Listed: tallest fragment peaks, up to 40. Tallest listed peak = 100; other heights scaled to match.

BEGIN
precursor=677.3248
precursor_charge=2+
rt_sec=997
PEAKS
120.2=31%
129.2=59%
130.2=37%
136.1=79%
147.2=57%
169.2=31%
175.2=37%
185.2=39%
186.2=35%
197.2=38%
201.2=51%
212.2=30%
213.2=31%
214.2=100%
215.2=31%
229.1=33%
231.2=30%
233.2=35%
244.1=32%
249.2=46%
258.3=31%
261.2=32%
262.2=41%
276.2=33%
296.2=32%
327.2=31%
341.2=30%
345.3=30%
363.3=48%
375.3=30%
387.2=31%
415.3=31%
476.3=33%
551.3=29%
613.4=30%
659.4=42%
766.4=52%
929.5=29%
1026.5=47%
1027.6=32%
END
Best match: VNNPYSQFQEK (prob. 99%)
PTMs: none
Formula: C60H88N16O20
Calculated mass: 1352.6361 Da
Precursor error: -0.8 ppm
Intensity explained: 35%
Backbone bonds with an ion: 7 of 10
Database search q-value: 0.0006
From protein: Sterol carrier protein 2 (408904, A0A7M7H2V0)
Location: 185-195
Measured neutral mass: 1352.635 Da
Order not fixed by the main ion series: V1-N2, S6-Q7, F8-Q9
Fragment assignments:
imm. F: 120.2
y1-H2O: 129.2
imm. Y: 136.1
y1: 147.2
b2: 214.2
y2: 276.2
y4: 551.3
y6: 766.4
y7: 929.5
y8: 1026.5
y8 isotope: 1027.6

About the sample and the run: Species sampled: Apis mellifera. Sample conditions: material: hemocytes; extract: cell-surface tryptic shaving peptides. Proteins were digested with trypsin. Tandem mass spectra were obtained on Orbitrap Exploris 240 by means of HCD fragmentation. Fragment masses are of low resolution, good to about 0.5 m/z.